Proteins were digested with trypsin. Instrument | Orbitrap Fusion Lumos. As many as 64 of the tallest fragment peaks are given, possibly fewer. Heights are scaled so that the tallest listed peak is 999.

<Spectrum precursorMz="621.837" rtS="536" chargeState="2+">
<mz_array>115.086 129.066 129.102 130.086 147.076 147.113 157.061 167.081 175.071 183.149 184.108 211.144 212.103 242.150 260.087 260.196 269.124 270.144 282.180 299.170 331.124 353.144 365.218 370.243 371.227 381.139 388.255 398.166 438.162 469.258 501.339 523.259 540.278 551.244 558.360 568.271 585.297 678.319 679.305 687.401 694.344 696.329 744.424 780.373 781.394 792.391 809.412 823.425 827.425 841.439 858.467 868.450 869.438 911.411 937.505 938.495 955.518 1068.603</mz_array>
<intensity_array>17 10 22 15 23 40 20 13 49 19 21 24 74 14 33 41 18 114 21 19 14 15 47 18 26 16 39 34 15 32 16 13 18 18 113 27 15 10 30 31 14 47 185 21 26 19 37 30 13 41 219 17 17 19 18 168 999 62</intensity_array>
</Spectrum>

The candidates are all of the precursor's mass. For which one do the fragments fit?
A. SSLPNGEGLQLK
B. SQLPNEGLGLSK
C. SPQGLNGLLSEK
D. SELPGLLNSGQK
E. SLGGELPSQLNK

A fits best. The matched b and y ions number 11 for A, 2 for B, 1 for C, 1 for D and 2 for E.

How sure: 99%
Peak labels: 129.102: y1-H2O | 130.086: y1-NH3 | 147.076: a2 | 147.113: y1 | 157.061: b2-H2O | 175.071: b2 | 183.149: internal-LP-CO | 184.108: internal-PN-CO | 211.144: internal-LP | 212.103: internal-PN | 242.150: internal-LQ | 260.196: y2 | 269.124: internal-PNG | 270.144: b3-H2O | 299.170: internal-GLQ | 370.243: y3-H2O | 371.227: y3-NH3 | 388.255: y3 | 398.166: internal-PNGE | 469.258: y9-H2O(2+) | 501.339: y4 | 558.360: y5 | 568.271: internal-PNGEGL | 687.401: y6 | 744.424: y7 | 841.439: y8-NH3 | 858.467: y8 | 937.505: y9-H2O | 938.495: y9-NH3 | 955.518: y9 | 1068.603: y10